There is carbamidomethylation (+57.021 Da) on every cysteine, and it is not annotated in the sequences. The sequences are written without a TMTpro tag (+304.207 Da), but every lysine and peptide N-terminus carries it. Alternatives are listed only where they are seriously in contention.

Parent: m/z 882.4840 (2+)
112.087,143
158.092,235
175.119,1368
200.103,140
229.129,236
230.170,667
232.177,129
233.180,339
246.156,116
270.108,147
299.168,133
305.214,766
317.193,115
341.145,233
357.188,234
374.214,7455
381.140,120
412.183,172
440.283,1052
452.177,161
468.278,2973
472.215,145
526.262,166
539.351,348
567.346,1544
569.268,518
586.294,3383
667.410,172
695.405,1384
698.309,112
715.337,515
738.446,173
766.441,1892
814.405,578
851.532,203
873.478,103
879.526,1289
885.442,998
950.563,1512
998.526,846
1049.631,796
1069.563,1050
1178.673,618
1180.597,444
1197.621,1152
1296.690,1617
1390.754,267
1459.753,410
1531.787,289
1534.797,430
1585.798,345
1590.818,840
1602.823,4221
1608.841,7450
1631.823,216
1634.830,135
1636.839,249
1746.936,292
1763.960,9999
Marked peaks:
m/z 175.12: y1 +R
m/z 246.16: y2 +A
m/z 317.19: y3 +A
m/z 374.21: y4 +G
m/z 586.29: y6 +PD
m/z 715.34: y7 +E
m/z 814.41: y8 +V
m/z 885.44: y9 +A
m/z 998.53: y10 +L
m/z 1069.56: y11 +A
m/z 1197.62: y12 +Q
m/z 1296.69: y13 +V
m/z 468.28: b1 +Y
m/z 567.35: b2 +V
m/z 695.41: b3 +Q
m/z 766.44: b4 +A
m/z 879.53: b5 +L
m/z 950.56: b6 +A
m/z 1049.63: b7 +V
m/z 1178.67: b8 +E
m/z 1390.75: b10 +PD
m/z 158.09: y1-NH3
m/z 229.13: y2-NH3
m/z 357.19: y4-NH3
m/z 472.22: y5-NH3
m/z 569.27: y6-NH3
m/z 698.31: y7-NH3
m/z 1180.60: y12-NH3
m/z 440.28: a1
m/z 539.35: a2
m/z 667.41: a3
m/z 738.45: a4
m/z 851.53: a5
m/z 873.48: precursor-H2O++
m/z 1763.96: precursor
m/z 200.10: internal-QA
m/z 270.11: internal-PDG
m/z 341.15: internal-PDGA
m/z 412.18: internal-PDGAA
m/z 112.09: imm. R-NH3
m/z 305.21: intact tag
Assignment: YVQALAVEPDGAAR
Match confidence: almost certain, 99%
PTMs: only the fixed ones
Chemical formula: C72[13C]7H127N19[15N]2O24
Calculated monoisotopic mass: 1762.9538 Da
Error: -0.2 ppm
Explained intensity: 74%
Backbone bonds with an ion: 12 of 13
Residues whose order the peaks leave open: P9-D10

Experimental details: In terms of species, the sample is from Python bivittatus. Recorded for this sample: material: heart ventricle tissue; mixed: pooled feeding timepoints (TMT multiplex). The digest was prepared with trypsin. The instrument in this experiment was Q Exactive HF-X. The software merged each recognised isotope cluster into one peak at charge 1.